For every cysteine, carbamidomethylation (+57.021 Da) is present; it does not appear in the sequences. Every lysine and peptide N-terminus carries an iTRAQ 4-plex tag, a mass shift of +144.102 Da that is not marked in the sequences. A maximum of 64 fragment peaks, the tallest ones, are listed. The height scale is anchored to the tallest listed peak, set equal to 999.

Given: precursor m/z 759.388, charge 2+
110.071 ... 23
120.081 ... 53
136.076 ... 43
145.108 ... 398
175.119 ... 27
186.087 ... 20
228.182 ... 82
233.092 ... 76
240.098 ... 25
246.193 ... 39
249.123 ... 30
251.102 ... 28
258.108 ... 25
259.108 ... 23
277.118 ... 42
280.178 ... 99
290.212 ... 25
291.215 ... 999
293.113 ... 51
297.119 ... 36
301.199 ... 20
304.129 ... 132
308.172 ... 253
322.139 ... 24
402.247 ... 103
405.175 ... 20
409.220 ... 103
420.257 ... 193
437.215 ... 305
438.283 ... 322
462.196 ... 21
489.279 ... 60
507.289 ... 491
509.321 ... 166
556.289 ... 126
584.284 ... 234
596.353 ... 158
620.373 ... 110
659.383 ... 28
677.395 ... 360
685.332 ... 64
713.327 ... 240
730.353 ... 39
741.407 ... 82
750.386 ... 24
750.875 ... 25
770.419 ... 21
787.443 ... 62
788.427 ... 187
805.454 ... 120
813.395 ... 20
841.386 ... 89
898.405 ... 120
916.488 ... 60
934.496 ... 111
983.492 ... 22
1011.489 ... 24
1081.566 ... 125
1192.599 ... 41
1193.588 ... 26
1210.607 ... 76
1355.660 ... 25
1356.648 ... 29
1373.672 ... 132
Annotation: 120.081 [Imm-F] | 136.076 [Imm-Y] | 145.108 [tag ion] | 186.087 [int QG] | 240.098 [int EQ-H2O] | 249.123 [int EF-CO] | 258.108 [int EQ] | 259.108 [int EF-H2O] | 277.118 [int EF] | 280.178 [a_1] | 291.215 [y_1] | 308.172 [b_1] | 402.247 [y_2-H2O] | 405.175 [int FEQ] | 409.220 [a_2] | 420.257 [y_2] | 437.215 [b_2] | 462.196 [int FEQG] | 489.279 [y_3-H2O] | 507.289 [y_3] | 556.289 [a_3] | 584.284 [b_3] | 620.373 [y_4] | 659.383 [y_5-H2O] | 677.395 [y_5] | 685.332 [a_4] | 713.327 [b_4] | 750.386 [p-H2O^2+] | 750.875 [p-NH3^2+] | 787.443 [y_6-H2O] | 788.427 [y_6-NH3] | 805.454 [y_6] | 813.395 [a_5] | 841.386 [b_5] | 898.405 [b_6] | 916.488 [y_7-H2O] | 934.496 [y_7] | 983.492 [a_7] | 1011.489 [b_7] | 1081.566 [y_8] | 1192.599 [y_9-H2O] | 1193.588 [y_9-NH3] | 1210.607 [y_9]
Potential peptides:
- YEFEQGLSEK (very strong, 99%)
Theoretical neutral mass: 1516.7653 Da | Intensity explained: 78% | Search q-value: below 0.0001 | Protein: MICOS complex subunit Mic60 (Immt, Q8CAQ8) | Measured neutral mass: 1516.761 Da | Order taken from the database: none

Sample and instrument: Sample: Mus musculus. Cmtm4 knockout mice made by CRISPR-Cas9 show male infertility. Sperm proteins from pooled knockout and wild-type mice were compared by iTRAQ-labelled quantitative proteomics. Sample details: material: sperm; itraq mix: Cmtm4 knockout and wild type. Cleavage enzyme: trypsin. Mass spectrometer used: Q Exactive.